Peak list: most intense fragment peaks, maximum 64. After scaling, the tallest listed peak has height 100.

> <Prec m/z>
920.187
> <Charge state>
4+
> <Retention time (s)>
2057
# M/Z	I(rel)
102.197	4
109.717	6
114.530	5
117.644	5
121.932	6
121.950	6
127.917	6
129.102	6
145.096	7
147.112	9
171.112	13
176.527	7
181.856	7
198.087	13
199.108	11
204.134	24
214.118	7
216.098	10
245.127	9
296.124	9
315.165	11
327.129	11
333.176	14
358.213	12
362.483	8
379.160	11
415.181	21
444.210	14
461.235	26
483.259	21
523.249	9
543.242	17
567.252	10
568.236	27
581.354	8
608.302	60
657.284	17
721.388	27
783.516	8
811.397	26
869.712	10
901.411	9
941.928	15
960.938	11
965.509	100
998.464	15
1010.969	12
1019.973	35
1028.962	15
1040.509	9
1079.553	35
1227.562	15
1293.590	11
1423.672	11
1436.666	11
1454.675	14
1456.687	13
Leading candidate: QSQGTTPDTTPARTPTEEGTPTSEQNPFLFQEGK [0.90]
Formula: C156H241N43O60 | Theoretical neutral mass: 3676.7129 Da | Intensity explained: 69% | From protein: Ankyrin-2 (ANK2, Q01484) | Protein positions: 3074-3107 | Organism: Homo sapiens | Observed mass: 3676.719 Da
Peak assignments:
  147.112 y1
  204.134 y2
  333.176 y3
  461.235 y4
  608.302 y5
  721.388 y6
  965.509 y8
  483.259 y8(2+)
  1079.553 y9
  1423.672 y12
  811.397 y14(2+)
  216.098 b2
  1028.962 b20(2+)
  129.102 y1-18
  315.165 y3-18
  444.210 y4-17
  1010.969 y18-17(2+)
  198.087 b2-18
  327.129 b3-17
  1019.973 b20-18(2+)
  1227.562 b24-17(2+)
  171.112 int. TP-28
  199.108 int. TP
  245.127 int. PF
  358.213 int. PFL
  415.181 int. TTPD
  543.242 int. PTSEQ
  657.284 int. PTSEQN

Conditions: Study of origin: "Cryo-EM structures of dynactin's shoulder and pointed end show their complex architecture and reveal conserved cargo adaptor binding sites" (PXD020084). This one is from Homo sapiens. Conditions of this sample: run type: fraction series; material: purified dynactin complex from brain; treatment: BS3 crosslinking; dose: 1.5 mM BS3; time: 2 hours crosslinking at 4 °C; extract: peptide size exclusion crosslink enrichment; fraction: SEC fraction 10. The peptides come from proteins digested with trypsin. The peptides were measured on Orbitrap Fusion Lumos.